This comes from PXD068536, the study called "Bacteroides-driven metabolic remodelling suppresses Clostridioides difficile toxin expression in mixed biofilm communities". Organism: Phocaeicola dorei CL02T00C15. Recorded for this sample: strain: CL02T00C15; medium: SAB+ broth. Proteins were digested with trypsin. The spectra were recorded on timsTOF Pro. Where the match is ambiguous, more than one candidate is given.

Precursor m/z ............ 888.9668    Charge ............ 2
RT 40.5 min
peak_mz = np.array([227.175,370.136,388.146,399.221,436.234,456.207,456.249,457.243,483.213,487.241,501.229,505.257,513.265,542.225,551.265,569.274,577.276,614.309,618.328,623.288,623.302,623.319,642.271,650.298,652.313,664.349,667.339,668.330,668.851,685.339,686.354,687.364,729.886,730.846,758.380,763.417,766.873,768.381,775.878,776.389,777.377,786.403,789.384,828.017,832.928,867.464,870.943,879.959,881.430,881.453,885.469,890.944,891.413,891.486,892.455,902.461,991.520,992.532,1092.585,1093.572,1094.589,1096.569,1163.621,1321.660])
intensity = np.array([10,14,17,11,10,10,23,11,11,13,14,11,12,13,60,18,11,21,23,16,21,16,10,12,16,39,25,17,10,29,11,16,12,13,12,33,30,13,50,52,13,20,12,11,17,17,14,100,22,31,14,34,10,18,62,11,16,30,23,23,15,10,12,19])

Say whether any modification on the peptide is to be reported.
No, none.

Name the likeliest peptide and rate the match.
LINDGTATVEVLDTTSK
Estimated confidence: secure, 99%
Other possibilities: none close

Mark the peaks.
m/z 879.959: p-H2O^2+
m/z 892.455: y8
m/z 551.265: y5
m/z 775.878: y15^2+
m/z 664.349: y6
m/z 763.417: y7
m/z 766.873: y15-H2O^2+
m/z 685.339: b7
m/z 667.339: b7-H2O
m/z 456.249: b4
m/z 1092.585: y10
m/z 614.309: b6
m/z 786.403: b8
m/z 1321.660: y13
m/z 867.464: b9-H2O
m/z 388.146: internal-NDGT
m/z 668.330: b7-NH3
m/z 991.520: y9
m/z 885.469: b9
m/z 768.381: b8-H2O
m/z 1163.621: y11
m/z 513.265: b5
m/z 227.175: b2
m/z 436.234: y4
m/z 1096.569: b11-NH3

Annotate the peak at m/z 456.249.
m/z 456.249 is due to b4, that is, the first 4 residues (LIND), charge 1+.

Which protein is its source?
Nucleotidyltransferase (KSU80_20285, A0AB35CCA9), residues 256 to 272; it is shared, with other genes numbering 3.

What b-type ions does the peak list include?
b2, b4, b5, b6, b7, b8 and b9.